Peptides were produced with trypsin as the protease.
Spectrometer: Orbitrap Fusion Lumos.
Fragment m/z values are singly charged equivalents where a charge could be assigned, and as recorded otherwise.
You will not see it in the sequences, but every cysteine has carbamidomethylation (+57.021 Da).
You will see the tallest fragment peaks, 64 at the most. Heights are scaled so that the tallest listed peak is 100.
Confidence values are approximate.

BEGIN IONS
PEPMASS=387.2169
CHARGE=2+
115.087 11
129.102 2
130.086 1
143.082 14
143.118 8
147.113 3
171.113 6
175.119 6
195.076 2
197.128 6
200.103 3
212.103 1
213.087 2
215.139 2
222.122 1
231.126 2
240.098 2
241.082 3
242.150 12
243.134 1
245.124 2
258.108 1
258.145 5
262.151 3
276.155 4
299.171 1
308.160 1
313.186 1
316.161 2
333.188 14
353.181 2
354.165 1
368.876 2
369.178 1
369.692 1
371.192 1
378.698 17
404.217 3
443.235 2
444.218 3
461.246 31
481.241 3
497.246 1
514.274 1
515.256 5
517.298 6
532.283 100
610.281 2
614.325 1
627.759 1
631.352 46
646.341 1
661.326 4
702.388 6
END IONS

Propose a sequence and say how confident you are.
AAVAQASR
Assignment confidence: 99%

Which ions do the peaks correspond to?
175.119: y1
262.151: y2
333.188: y3
461.246: y4
231.126: y4^2
532.283: y5
631.352: y6
702.388: y7
143.082: b2
242.150: b3
313.186: b4
245.124: y2-NH3
316.161: y3-NH3
443.235: y4-H2O
444.218: y4-NH3
222.122: y4-H2O^2
514.274: y5-H2O
515.256: y5-NH3
614.325: y6-NH3
115.087: a2
143.118: int. AV-CO
171.113: int. AV
200.103: int. AQ
299.171: int. VAQ

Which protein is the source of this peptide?
Unconventional myosin-XVIIIa (MYO18A, Q92614), residues 1764 to 1771.

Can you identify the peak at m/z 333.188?
The peak at m/z 333.188 is assigned to y3, which represents the last 3 residues (ASR), charge 1+.

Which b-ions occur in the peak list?
b2, b3 and b4.